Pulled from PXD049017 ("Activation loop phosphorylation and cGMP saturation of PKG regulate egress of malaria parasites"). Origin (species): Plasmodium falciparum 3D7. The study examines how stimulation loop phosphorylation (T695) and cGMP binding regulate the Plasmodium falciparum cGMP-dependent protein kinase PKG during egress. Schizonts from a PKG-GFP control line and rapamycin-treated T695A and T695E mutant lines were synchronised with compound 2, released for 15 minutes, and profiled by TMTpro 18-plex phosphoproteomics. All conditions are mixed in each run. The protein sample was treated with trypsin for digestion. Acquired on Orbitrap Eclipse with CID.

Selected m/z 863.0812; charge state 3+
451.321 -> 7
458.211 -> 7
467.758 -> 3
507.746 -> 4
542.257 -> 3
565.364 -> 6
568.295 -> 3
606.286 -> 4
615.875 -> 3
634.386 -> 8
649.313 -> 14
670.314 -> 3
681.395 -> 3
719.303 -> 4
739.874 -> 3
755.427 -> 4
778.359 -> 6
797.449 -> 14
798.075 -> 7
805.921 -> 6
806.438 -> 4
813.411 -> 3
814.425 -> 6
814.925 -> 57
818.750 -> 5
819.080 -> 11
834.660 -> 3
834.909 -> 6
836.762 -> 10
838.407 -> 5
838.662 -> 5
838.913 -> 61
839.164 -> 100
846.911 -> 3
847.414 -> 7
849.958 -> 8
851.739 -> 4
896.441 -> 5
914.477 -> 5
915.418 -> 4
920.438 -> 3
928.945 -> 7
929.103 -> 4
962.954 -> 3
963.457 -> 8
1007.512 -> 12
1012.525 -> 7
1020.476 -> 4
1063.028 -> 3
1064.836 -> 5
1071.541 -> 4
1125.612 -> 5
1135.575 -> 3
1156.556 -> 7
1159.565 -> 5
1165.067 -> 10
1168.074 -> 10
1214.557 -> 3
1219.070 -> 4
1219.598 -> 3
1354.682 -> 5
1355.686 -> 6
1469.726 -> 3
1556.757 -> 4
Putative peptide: (tmtpro)-YSSIQEINDNSHYS(ph)NK(tmtpro) (confidence 90%)
Formula: C96[13C]14H170N25[15N]4O40P
Theoretical neutral mass: 2586.2249 Da
Error: -1.2 ppm
Taxon: Plasmodium falciparum
Ions assigned: y1 = 451.321 | y5-H3PO4++ = 467.758 | y5-H2O++ = 507.746 | y2 = 565.364 | y7-H3PO4++ = 568.295 | y3-H3PO4 = 634.386 | b4 = 755.427 | y4-H3PO4 = 797.449 | b12++ = 846.911 | b14-H3PO4++ = 962.954 | b6 = 1012.525 | b7 = 1125.612 | y7-H3PO4 = 1135.575 | b9 = 1354.682 | b9 13C = 1355.686